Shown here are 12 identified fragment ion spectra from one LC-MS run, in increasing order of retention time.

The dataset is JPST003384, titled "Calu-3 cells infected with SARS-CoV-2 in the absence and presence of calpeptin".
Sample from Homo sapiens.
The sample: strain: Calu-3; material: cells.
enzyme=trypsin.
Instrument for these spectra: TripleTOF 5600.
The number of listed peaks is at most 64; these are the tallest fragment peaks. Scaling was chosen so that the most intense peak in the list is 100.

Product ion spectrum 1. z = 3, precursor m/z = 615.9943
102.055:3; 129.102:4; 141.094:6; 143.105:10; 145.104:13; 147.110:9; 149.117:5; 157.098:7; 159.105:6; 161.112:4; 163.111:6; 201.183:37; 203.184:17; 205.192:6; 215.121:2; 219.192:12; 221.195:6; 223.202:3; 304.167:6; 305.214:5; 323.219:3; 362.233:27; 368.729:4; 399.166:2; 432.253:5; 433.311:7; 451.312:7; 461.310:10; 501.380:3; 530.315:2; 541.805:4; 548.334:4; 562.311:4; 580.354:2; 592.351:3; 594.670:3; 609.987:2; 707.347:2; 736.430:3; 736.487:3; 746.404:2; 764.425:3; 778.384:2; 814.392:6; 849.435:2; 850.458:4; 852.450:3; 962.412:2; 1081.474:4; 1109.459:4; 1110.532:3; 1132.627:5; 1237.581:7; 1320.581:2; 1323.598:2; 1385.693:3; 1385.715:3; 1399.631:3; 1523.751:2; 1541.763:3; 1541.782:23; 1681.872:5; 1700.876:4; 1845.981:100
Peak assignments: {"102.055": "Imm-E", "305.214": "tag ion", "362.233": "b1", "368.729": "y3++", "433.311": "a2", "451.312": "y1", "461.310": "b2", "530.315": "b3-H2O", "548.334": "b3", "580.354": "y2", "609.987": "prec-H2O+++", "746.404": "b5-H2O", "1110.532": "b9", "1385.693": "y10", "1845.981": "prec"}
Peptide call: [iTRAQ8plex]-GVSSESSGDREK[iTRAQ8plex]
Reliability: 99%
Other contenders: n/a

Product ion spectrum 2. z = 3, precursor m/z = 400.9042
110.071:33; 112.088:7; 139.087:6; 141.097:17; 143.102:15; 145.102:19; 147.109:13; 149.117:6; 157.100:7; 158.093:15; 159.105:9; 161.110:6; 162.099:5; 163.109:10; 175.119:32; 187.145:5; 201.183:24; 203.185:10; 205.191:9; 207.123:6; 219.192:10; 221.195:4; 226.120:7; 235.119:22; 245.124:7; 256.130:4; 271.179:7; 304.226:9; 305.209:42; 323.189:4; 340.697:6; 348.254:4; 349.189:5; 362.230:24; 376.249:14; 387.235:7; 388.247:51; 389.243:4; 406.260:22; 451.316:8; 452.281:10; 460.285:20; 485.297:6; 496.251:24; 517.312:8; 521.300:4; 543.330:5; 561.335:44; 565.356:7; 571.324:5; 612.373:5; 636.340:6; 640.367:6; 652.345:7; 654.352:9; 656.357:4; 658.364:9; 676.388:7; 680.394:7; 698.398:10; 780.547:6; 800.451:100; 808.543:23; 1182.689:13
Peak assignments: {"110.071": "Imm-H", "112.088": "Imm-R-NH3", "158.093": "y1-NH3", "175.119": "y1", "271.179": "y2-NH3", "340.697": "y6-H2O++", "406.260": "b1", "460.285": "y4", "485.297": "b2-H2O", "543.330": "y5-H2O", "561.335": "y5", "612.373": "a3", "640.367": "b3", "680.394": "y6-H2O", "698.398": "y6"}
Peptide call: [iTRAQ8plex]-TPHTATLR
Reliability: 99%
Other contenders: n/a

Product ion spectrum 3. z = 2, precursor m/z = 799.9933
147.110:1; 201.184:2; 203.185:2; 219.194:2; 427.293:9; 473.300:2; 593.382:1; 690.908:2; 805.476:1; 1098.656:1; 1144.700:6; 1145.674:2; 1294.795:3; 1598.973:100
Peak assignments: {"593.382": "y3", "805.476": "y5"}
Peptide call: [iTRAQ8plex]-GK[iTRAQ8plex]PDAAK[iTRAQ8plex]
Reliability: 90%
Other contenders: n/a

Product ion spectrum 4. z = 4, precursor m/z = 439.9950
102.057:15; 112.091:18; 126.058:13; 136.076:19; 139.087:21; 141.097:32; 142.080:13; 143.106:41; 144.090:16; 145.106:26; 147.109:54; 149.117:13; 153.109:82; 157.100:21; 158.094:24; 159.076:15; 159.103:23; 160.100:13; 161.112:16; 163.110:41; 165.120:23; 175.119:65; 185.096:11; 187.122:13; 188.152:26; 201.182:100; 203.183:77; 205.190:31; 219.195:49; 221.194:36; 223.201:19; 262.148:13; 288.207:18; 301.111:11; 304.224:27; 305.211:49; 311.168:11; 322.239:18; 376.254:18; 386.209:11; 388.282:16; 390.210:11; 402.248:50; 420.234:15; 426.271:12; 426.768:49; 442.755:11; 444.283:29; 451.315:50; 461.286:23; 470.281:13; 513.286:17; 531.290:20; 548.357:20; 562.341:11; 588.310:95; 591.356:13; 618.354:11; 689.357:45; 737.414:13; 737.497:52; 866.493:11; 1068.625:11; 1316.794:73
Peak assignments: {"102.057": "Imm-E", "158.094": "y1-NH3", "175.119": "y1", "288.207": "y2", "305.211": "tag ion", "402.248": "y3", "426.768": "b2++", "461.286": "b3-H2O++", "470.281": "b3++", "513.286": "y4-H2O", "531.290": "y4", "588.310": "y5", "689.357": "y6", "1068.625": "b4"}
Peptide call: [iTRAQ8plex]-K[iTRAQ8plex]DSETGENIR
Reliability: 98%
Other contenders: n/a

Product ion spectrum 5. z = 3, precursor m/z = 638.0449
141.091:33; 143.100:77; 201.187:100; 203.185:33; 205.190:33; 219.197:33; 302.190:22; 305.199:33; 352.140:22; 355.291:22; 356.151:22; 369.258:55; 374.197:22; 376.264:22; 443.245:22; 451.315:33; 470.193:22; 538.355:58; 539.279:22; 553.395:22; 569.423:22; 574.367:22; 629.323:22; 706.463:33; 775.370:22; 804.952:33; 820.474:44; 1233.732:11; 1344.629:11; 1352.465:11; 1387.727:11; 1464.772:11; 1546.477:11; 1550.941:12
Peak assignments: {"305.199": "y3++", "369.258": "b1++", "451.315": "y1", "538.355": "y2", "820.474": "y5"}
Peptide call: [iTRAQ8plex]-K[iTRAQ8plex]PEENPASK[iTRAQ8plex]
Reliability: 95%
Other contenders: n/a

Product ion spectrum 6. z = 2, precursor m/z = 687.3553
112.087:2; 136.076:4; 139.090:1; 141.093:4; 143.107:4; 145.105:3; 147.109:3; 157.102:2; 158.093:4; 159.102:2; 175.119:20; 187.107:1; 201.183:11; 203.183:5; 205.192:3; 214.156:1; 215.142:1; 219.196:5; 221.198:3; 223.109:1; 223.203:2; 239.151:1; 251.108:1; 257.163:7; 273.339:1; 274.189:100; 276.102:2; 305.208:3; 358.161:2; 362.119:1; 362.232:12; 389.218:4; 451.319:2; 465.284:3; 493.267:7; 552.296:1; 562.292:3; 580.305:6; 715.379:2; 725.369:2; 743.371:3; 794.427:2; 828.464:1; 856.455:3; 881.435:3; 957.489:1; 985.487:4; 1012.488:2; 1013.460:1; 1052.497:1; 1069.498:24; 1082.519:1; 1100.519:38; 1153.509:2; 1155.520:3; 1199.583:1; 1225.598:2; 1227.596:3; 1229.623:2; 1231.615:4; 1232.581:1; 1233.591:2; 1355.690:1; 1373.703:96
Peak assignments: {"112.087": "Imm-R-NH3", "136.076": "Imm-Y", "158.093": "y1-NH3", "175.119": "y1", "257.163": "y2-NH3", "274.189": "y2", "358.161": "int. LED", "362.232": "b1", "389.218": "y3", "465.284": "a2", "493.267": "b2", "562.292": "b3-H2O", "580.305": "b3", "715.379": "a4", "725.369": "b4-H2O", "743.371": "b4", "856.455": "b5", "881.435": "y7", "985.487": "b6", "1012.488": "y8", "1082.519": "b7-H2O", "1100.519": "b7", "1199.583": "b8", "1373.703": "prec"}
Peptide call: [iTRAQ8plex]-GMSYLEDVR
Reliability: 99%
Other contenders: n/a

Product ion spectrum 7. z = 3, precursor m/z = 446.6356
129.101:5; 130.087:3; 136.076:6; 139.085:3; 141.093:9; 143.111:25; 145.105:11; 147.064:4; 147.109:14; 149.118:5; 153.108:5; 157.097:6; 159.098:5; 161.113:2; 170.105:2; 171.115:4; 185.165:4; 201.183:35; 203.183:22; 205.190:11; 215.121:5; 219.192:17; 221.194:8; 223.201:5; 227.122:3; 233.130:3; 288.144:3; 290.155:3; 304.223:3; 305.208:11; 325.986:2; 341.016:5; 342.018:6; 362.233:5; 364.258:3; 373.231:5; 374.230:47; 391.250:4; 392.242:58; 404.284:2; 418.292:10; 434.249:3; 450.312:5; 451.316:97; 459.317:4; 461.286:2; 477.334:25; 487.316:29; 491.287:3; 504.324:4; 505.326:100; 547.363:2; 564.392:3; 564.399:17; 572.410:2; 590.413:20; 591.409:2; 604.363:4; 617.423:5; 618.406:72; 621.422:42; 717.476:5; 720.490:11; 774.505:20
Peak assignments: {"129.101": "int. VG-CO", "157.097": "int. VG", "305.208": "tag ion", "392.242": "b1", "451.316": "y1", "477.334": "a2", "487.316": "b2-H2O", "505.326": "b2", "564.399": "y2", "590.413": "a3", "618.406": "b3", "621.422": "y3", "717.476": "b4", "720.490": "y4", "774.505": "b5"}
Peptide call: [iTRAQ8plex]-SLIVGLK[iTRAQ8plex]
Reliability: 99%
Other contenders: n/a

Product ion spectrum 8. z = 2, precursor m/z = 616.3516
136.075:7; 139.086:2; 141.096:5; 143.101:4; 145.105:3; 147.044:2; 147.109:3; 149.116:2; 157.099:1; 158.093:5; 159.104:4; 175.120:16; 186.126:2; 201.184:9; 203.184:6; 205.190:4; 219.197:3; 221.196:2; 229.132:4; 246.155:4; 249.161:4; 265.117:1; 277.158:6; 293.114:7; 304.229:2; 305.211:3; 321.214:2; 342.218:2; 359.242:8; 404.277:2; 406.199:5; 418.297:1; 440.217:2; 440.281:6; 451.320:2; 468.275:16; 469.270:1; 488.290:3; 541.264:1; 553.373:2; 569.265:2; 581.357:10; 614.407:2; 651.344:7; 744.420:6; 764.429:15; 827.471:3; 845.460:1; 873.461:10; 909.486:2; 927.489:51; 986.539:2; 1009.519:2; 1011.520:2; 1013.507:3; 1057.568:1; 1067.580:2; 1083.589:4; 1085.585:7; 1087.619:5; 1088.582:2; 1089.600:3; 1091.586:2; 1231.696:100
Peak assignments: {"136.075": "Imm-Y", "158.093": "y1-NH3", "175.120": "y1", "229.132": "y2-NH3", "246.155": "y2", "305.211": "tag ion", "359.242": "y3", "440.281": "a1", "468.275": "b1", "581.357": "b2", "651.344": "y5", "744.420": "b3", "764.429": "y6", "873.461": "b4", "986.539": "b5", "1231.696": "prec"}
Peptide call: [iTRAQ8plex]-YLYEIAR
Reliability: 99%
Other contenders: n/a

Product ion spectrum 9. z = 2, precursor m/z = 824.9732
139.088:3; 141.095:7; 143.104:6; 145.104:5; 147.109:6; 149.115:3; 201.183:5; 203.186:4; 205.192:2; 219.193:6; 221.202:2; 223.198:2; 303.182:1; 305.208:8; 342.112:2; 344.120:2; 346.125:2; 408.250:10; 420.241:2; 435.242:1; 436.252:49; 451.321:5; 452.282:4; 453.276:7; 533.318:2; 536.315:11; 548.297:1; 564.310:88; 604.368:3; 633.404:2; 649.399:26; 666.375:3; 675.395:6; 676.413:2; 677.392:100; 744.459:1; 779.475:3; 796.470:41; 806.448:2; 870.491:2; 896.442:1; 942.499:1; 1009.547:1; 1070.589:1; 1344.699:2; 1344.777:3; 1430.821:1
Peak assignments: {"451.321": "y1", "452.282": "b1", "666.375": "b3", "779.475": "b4", "870.491": "y5", "1070.589": "b7"}
Peptide call: [iTRAQ8plex]-FVDLYGAQK[iTRAQ8plex]
Reliability: 90%
Other contenders: n/a

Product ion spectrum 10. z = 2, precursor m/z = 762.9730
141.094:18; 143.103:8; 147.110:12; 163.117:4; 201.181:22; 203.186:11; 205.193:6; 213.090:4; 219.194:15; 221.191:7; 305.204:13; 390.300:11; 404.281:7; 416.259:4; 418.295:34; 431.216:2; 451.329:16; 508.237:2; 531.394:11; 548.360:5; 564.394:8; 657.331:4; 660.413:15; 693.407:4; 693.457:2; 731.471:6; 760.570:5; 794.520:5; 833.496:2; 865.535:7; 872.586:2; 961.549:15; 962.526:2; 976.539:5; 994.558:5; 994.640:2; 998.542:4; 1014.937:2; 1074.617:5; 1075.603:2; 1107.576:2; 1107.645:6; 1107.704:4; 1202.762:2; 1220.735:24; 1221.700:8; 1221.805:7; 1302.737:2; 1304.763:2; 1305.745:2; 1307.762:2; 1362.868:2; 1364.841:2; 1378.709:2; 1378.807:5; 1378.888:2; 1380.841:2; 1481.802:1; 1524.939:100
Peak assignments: {"390.300": "a1", "418.295": "b1", "564.394": "y2", "660.413": "b3", "693.457": "y3", "731.471": "b4", "865.535": "y5", "961.549": "b6", "976.539": "y6-H2O", "994.558": "y6", "1074.617": "b7", "1107.645": "y7", "1524.939": "prec"}
Peptide call: [iTRAQ8plex]-LLEATELK[iTRAQ8plex]
Reliability: 99%
Other contenders: n/a

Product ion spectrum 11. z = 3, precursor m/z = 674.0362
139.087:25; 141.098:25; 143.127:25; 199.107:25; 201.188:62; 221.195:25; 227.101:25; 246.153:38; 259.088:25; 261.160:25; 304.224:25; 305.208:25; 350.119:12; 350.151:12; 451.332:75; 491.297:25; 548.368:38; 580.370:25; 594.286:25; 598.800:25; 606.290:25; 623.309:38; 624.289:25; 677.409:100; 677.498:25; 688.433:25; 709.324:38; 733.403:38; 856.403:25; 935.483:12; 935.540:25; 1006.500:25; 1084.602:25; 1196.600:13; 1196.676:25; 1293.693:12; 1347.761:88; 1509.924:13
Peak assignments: {"305.208": "tag ion", "580.370": "y2", "677.409": "y3", "709.324": "b4", "856.403": "b5", "1196.600": "b8"}
Peptide call: [iTRAQ8plex]-DSDSFLNIFPEK[iTRAQ8plex]
Reliability: 90%
Other contenders: n/a

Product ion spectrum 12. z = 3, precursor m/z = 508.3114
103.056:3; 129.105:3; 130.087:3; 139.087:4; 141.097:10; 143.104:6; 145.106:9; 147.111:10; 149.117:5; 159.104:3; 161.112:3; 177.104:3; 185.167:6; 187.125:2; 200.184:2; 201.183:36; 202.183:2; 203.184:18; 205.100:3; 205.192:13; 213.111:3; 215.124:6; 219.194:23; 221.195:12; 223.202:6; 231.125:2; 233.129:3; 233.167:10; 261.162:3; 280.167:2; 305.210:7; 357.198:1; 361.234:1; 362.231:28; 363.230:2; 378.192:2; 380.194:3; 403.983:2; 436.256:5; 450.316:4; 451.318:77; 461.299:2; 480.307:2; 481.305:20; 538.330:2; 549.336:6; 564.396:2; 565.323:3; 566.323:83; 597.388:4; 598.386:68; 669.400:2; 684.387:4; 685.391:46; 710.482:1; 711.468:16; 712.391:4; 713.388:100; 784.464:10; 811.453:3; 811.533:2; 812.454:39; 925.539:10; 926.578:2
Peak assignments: {"305.210": "tag ion", "362.231": "b1", "451.318": "y1", "481.305": "a2", "538.330": "a3", "566.323": "b3", "598.386": "y2", "685.391": "a4", "711.468": "y3", "713.388": "b4", "784.464": "a5", "812.454": "b5", "925.539": "b6"}
Peptide call: [iTRAQ8plex]-GFGFVLFK[iTRAQ8plex]
Reliability: 99%
Other contenders: n/a